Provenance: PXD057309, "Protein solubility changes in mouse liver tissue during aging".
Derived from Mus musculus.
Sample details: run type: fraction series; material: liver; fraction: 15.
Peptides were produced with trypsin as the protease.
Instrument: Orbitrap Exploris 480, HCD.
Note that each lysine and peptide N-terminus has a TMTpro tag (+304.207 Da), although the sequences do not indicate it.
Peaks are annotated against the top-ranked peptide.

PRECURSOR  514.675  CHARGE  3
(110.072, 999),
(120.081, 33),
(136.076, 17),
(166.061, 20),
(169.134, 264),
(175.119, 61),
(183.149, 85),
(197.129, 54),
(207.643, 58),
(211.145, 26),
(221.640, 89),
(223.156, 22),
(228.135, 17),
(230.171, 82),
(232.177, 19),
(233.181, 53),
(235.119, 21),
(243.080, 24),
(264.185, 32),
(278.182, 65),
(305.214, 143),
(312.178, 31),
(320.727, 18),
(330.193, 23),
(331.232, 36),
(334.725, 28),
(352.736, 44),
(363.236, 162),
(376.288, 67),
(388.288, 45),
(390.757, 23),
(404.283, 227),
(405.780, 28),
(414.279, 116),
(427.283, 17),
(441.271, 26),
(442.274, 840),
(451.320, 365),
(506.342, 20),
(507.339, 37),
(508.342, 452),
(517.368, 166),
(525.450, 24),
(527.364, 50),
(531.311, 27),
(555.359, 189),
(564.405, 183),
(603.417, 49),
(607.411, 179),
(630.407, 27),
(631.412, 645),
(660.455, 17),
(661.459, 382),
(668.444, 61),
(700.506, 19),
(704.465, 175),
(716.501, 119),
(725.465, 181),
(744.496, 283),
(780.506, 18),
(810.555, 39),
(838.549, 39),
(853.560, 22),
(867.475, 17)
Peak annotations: 451.320 = y1, 564.405 = y2, 661.459 = y3, 331.232 = y3++, 404.283 = b1, 517.368 = b2, 631.412 = b3, 744.496 = b4, 780.506 = y4-H2O, 376.288 = a1, 603.417 = a3, 716.501 = a4, 183.149 = internal PL-CO, 211.145 = internal PL, 228.135 = internal LN, 235.119 = internal HP, 110.072 = immonium H, 305.214 = whole tag
Peptide: VLNLHPLK (secure)
PTMs: only the fixed ones
Molecular formula: C60[13C]14H126N14[15N]4O16
Backbone bonds with an ion: 7 of 7
Protein match: General transcription factor 3C polypeptide 1 (Gtf3c1, Q8K284)
Location: 527-534
Organism: Mus musculus
Stretches of unproven order: none